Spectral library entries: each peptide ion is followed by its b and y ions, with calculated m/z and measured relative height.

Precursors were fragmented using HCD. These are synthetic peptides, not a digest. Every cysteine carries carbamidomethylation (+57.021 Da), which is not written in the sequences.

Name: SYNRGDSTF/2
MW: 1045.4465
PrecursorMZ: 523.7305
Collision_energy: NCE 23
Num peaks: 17
166.086 779 y1
251.103 130 b2
267.134 210 y2
347.151 10 b6++
354.166 50 y3
390.667 20 b7++
441.191 130 b8++
480.215 30 y8++
521.247 60 b4
526.214 20 y5
578.268 20 b5
682.315 40 y6
693.295 190 b6
780.327 330 b7
796.358 380 y7
881.375 999 b8
959.422 10 y8

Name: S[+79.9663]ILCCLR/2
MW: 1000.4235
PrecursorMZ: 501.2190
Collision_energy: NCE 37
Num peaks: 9
175.119 240 y1
281.090 30 b2
288.203 80 y2
304.636 40 y4++
361.178 50 y5++
448.234 280 y3
608.264 999 y4
721.348 869 y5
834.432 80 y6

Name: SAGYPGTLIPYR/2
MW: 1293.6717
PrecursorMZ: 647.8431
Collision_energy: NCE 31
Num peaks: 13
159.076 90 b2
175.119 30 y1
216.098 230 b3
379.161 30 b4
435.235 180 y3
458.766 190 y8++
540.298 10 y9++
548.319 70 y4
661.403 50 y5
762.451 40 y6
819.472 110 y7
916.525 999 y8
1136.610 50 y10

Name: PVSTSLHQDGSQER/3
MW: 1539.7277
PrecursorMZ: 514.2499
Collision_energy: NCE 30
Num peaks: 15
175.119 60 y1
197.128 160 b2
284.160 40 b3
361.695 20 b7++
478.713 210 y8++
535.255 50 y9++
576.274 160 y5
578.771 100 y10++
585.324 20 b6
629.295 140 y11++
672.811 999 y12++
691.301 200 y6
722.345 380 y13++
819.359 270 y7
956.418 150 y8

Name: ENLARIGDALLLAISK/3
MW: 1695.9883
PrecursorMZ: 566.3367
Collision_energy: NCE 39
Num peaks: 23
147.113 240 y1
234.145 999 y2
244.093 200 b2
347.229 380 y3
349.203 20 b6++
357.177 40 b3
418.266 549 y4
531.350 609 y5
584.315 90 b5
635.398 40 y12++
644.434 509 y6
670.917 120 y13++
697.399 100 b6
727.459 80 y14++
754.421 30 b7
757.518 80 y7
784.480 20 y15++
828.555 30 y8
869.448 260 b8
940.485 180 b9
1000.604 20 y10
1053.569 100 b10
1166.653 40 b11

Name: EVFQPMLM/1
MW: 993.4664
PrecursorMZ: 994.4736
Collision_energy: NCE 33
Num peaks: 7
229.118 250 b2
263.142 519 y2
376.187 150 b3
394.183 150 y3
491.236 999 y4
504.245 160 b4
601.298 230 b5

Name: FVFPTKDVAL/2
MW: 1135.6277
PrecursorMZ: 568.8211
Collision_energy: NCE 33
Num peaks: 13
132.102 310 y1
203.139 170 y2
247.144 999 b2
372.219 440 y7++
394.213 50 b3
445.753 130 y8++
545.329 140 y5
646.377 180 y6
743.430 729 y7
835.435 100 b7
890.498 470 y8
934.503 100 b8
1005.540 50 b9

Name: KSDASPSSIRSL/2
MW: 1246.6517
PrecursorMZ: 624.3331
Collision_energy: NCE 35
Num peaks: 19
132.102 20 y1
216.134 120 b2
219.134 30 y2
331.161 150 b3
375.235 50 y3
380.222 50 y7++
402.198 70 b4
488.319 30 y4
489.230 140 b5
515.270 50 b10++
558.786 30 b11++
575.351 50 y5
662.383 80 y6
759.436 999 y7
846.468 420 y8
873.431 20 b9
917.505 360 y9
1032.532 320 y10
1119.564 599 y11

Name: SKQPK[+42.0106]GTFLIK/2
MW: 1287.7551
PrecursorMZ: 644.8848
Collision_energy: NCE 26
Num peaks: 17
147.113 80 y1
216.134 330 b2
260.197 40 y2
344.193 390 b3
473.292 80 y8++
515.290 10 b9++
520.349 10 y4
537.321 100 y9++
601.369 10 y10++
611.351 30 b5
678.419 70 y6
848.524 20 y7
916.489 10 b8
945.577 999 y8
1029.573 50 b9
1073.635 140 y9
1142.657 50 b10